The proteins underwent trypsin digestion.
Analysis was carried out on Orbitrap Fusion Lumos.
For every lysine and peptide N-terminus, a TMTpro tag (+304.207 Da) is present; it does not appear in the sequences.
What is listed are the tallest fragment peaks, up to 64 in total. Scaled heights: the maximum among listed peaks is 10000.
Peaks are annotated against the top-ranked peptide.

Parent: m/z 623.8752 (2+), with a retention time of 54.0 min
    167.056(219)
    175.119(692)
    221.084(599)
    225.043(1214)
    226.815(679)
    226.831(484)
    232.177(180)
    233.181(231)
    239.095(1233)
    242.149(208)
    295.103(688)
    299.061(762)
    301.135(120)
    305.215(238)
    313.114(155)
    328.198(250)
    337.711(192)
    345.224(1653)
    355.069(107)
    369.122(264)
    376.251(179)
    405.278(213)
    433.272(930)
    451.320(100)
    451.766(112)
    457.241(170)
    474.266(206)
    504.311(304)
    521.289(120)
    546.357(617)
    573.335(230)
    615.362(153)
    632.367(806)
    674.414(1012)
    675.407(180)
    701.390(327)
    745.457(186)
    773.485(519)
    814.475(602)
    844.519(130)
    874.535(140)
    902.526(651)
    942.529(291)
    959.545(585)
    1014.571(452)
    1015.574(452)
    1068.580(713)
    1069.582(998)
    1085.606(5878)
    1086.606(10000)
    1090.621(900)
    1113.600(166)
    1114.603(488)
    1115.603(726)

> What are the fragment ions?
175.119 y1, 305.215 tag ion, 328.198 y3-NH3, 345.224 y3, 405.278 a1, 433.272 b1, 457.241 y4-NH3, 474.266 y4, 546.357 b2, 573.335 y5, 615.362 parent-NH3^2, 674.414 b3, 701.390 y6, 773.485 b4, 814.475 y7, 874.535 a5, 902.526 b5, 942.529 b6-NH3, 959.545 b6

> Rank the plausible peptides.
* QIQVEGLR	confident

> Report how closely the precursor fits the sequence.
Error in ppm: -0.6 (calculated m/z 623.8756).

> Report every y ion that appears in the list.
y1, y3, y4, y5, y6 and y7.

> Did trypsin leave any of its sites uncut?
None were missed.